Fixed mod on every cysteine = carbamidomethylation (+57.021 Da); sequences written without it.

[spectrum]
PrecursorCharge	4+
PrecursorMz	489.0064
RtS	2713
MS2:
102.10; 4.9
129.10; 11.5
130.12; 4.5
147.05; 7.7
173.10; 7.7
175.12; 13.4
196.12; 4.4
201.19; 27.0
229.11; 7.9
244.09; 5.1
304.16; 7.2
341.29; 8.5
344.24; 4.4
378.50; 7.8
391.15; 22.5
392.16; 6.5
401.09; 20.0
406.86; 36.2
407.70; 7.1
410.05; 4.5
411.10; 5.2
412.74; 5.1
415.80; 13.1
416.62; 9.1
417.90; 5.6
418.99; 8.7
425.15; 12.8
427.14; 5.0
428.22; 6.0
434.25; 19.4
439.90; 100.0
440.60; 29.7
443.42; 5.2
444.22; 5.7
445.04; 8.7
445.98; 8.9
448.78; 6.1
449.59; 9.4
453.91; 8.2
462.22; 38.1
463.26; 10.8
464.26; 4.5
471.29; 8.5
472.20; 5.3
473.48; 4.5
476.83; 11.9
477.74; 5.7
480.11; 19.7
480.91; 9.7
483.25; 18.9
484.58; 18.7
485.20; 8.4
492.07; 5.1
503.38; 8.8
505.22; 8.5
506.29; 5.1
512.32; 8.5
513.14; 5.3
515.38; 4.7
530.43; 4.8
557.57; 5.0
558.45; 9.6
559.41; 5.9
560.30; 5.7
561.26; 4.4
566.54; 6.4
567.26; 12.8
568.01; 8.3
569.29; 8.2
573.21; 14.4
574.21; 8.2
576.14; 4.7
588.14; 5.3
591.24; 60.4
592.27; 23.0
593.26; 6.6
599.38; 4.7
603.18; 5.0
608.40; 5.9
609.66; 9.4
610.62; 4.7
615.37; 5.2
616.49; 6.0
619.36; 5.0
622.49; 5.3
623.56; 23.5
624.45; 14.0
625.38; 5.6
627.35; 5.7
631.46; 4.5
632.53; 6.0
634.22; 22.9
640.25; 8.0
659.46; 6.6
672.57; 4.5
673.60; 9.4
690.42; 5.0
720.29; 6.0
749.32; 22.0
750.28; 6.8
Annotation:
* 175.12 = y1 +R
* 304.16 = y2 +E
* 391.15 = y3 +S
* 462.22 = y4 +A
* 591.24 = y5 +E
* 690.42 = y6 +V
* 573.21 = y5-H2O
* 484.58 = precursor-H2O++++
* 392.16 = y3 13C
* 463.26 = y4 13C
* 592.27 = y5 13C
Top candidate: QEKEELHKQLVEASER (0.99)
Calculated mass: 1951.9963 Da
Precursor error: +0.1 ppm
Explained intensity: 20%
Cleavages seen: 6 of 15
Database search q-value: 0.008
Protein match: Serine/threonine-protein kinase MRCK beta (Cdc42bpb, Q7TT50)
Protein positions: 540-555
Protein's organism: Mus musculus

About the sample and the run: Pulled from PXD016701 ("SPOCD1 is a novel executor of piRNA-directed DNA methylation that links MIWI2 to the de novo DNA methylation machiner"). The sample was prepared from Mus musculus. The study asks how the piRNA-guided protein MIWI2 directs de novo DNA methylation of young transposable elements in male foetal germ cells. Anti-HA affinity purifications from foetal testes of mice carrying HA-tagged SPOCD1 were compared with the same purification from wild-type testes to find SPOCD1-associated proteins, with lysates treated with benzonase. The sample: material: foetal testis; time: embryonic day 16.5; genotype: Spocd1 HA-tagged (Spocd1HA/+); treatment: benzonase; extract: anti-HA immunoprecipitation. The proteins were cleaved with trypsin. MS2 spectra: HCD, acquired on Orbitrap Fusion Lumos. MS2 resolution: low (0.5 m/z tolerance).